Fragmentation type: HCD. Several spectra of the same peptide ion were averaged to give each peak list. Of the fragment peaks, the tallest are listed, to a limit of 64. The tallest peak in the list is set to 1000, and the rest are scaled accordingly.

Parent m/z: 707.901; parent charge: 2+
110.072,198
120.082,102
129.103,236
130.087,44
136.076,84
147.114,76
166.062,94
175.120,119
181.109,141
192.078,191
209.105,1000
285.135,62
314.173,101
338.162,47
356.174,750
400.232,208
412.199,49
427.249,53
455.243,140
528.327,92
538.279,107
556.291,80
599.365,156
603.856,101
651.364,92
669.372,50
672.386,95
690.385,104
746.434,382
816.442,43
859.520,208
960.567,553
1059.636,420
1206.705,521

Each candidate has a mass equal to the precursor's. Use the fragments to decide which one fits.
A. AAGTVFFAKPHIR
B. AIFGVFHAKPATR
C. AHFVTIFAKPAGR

(C)
Matched b and y fragment ions: 3 for A, 2 for B and 17 for C.

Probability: 99%
Ions assigned: [(110.072, "imm H"), (120.082, "imm F"), (175.120, "y1"), (181.109, "a2"), (209.105, "b2"), (285.135, "int HF"), (338.162, "b3-H2O"), (356.174, "b3"), (400.232, "y4"), (427.249, "a4"), (455.243, "b4"), (528.327, "y5"), (538.279, "b5-H2O"), (556.291, "b5"), (599.365, "y6"), (603.856, "y11^2"), (651.364, "b6-H2O"), (669.372, "b6"), (672.386, "y12^2"), (746.434, "y7"), (816.442, "b7"), (859.520, "y8"), (960.567, "y9"), (1059.636, "y10"), (1206.705, "y11")]